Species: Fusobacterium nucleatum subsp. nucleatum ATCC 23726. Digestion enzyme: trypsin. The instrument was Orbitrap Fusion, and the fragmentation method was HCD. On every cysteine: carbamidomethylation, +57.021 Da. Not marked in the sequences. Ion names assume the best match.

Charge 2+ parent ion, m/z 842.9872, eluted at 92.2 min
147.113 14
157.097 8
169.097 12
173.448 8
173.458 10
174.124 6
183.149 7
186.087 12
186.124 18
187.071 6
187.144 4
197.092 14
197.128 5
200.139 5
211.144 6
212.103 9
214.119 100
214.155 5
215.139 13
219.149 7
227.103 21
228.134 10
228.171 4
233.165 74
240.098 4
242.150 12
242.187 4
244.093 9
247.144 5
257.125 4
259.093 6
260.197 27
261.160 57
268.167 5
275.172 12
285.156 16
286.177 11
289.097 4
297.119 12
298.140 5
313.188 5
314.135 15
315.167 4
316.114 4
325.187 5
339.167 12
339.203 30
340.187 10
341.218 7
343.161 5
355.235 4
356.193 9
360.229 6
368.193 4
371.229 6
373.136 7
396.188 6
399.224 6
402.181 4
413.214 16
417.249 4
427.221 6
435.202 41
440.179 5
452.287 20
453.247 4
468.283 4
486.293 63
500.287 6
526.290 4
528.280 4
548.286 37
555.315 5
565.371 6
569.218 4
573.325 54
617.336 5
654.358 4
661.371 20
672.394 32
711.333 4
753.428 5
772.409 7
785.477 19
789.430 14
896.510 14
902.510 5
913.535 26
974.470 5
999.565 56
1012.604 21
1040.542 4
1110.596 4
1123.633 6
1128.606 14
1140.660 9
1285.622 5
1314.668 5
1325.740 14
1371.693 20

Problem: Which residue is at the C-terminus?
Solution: Lysine (K).

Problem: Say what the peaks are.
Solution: 147.113 y1+ +K; 260.197 y2+ +I; 486.293 y4+ +PE; 573.325 y5+ +S; 672.394 y6+ +V; 785.477 y7+ +I; 913.535 y8+ +Q; 1012.604 y9+ +V; 1140.660 y10+ +Q; 1325.740 y12+ +GQ; 261.160 b2+ +LF; 360.229 b3+ +V; 417.249 b4+ +G; 242.187 y2-H2O+; 371.229 y3-H2O+; 468.283 y4-H2O+; 555.315 y5-H2O+; 896.510 y8-NH3+; 1123.633 y10-NH3+; 528.280 b5-NH3+; 233.165 a2+; 285.156 int VGQ; 314.135 int SPE; 340.187 int PEI; 341.218 int VQI; 356.193 int QQV; 413.214 int VGQQ; 427.221 int SPEI

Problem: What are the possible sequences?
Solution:
  LFVGQQVQIVSPEIK, probability 0.99

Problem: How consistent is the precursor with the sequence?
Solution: Theory gives m/z 842.9853; the error is then +2.3 ppm.

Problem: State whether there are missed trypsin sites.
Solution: Count: 0.